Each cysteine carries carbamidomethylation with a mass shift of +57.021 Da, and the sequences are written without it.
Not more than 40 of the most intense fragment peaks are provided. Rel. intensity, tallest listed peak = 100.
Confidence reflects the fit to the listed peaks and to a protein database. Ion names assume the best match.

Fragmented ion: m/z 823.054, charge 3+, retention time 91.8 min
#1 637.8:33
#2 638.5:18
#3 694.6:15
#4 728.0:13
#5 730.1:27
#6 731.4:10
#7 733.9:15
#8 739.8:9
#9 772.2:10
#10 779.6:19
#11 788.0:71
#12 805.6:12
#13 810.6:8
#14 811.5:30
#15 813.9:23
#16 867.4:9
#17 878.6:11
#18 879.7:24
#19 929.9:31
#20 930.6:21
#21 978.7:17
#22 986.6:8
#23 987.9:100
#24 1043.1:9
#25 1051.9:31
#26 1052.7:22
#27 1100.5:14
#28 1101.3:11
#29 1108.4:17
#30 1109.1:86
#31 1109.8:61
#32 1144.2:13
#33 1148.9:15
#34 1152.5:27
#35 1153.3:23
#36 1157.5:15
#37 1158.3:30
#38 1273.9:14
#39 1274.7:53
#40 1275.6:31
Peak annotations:
637.8,y9++
694.6,y10++
730.1,y11++
739.8,y18+++
779.6,y12++
867.4,y6
879.7,y14++
929.9,y15++
987.9,y16++
1043.1,y17-H2O++
1051.9,y17++
1109.1,y18++
1152.5,y19++
1158.3,b19++
1274.7,y9
1275.6,y9 isotope
Proposed sequence: YSNEDTLSVALPYFWEHFDK(+6), almost certain, 99%
Mods: a heavy SILAC label on K20
Elemental formula: C110[13C]6H157N25O35
Theoretical neutral mass: 2466.1475 Da
Intensity explained: 53%
Bonds covered: 12 of 19
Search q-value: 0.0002
Protein's organism: Mus musculus
Precursor neutral mass: 2466.140 Da
Residues the ladder does not order: L7-S8, P12-F14, W15-D19

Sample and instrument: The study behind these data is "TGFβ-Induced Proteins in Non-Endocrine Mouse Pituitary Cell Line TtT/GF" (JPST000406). The sample derives from Mus musculus. Sample details: strain: TtT/GF; material: cultured cells; silac mix: vehicle (light) and TGFβ (heavy); fraction: fraction 3. Proteins were cut into peptides with trypsin. Instrument = LTQ Orbitrap. Fragment tolerance: 0.5 m/z.